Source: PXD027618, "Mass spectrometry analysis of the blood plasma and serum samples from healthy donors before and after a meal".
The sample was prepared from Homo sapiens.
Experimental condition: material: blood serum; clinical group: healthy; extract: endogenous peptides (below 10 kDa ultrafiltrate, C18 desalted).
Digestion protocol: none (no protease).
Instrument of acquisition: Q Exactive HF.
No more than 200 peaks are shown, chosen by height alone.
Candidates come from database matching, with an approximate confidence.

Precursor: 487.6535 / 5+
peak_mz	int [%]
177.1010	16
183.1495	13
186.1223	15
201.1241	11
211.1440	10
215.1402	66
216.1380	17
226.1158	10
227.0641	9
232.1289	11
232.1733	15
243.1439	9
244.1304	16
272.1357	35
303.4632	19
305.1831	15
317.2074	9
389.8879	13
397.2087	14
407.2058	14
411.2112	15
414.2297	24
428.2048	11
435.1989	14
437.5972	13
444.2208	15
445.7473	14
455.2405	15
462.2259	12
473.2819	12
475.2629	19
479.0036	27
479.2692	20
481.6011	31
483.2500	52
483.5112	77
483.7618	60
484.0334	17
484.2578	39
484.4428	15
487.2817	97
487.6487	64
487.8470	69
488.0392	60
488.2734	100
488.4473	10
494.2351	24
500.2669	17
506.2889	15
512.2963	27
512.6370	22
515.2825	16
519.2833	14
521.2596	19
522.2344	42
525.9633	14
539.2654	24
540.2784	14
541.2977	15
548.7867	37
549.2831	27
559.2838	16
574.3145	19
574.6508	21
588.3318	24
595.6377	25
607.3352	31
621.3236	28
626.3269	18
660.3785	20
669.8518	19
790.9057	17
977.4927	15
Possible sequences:
1) RDYSKGFGGKYGIDKDKVDKSA, probability 0.90
Mods: none | Chemical formula: C107H168N30O35 | Theoretical neutral mass: 2433.2288 Da | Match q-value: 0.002 | Organism: Homo sapiens
Labelled peaks: 305.18: y3, 519.28: y5, 445.75: y8^2+, 669.85: y12^2+, 790.91: y15^2+, 595.64: y17^3+, 272.14: b2, 435.20: b3, 522.23: b4, 548.79: b10^2+, 540.28: b10-NH3^2+, 407.21: a3, 494.24: a4, 549.28: b10^2+ isotope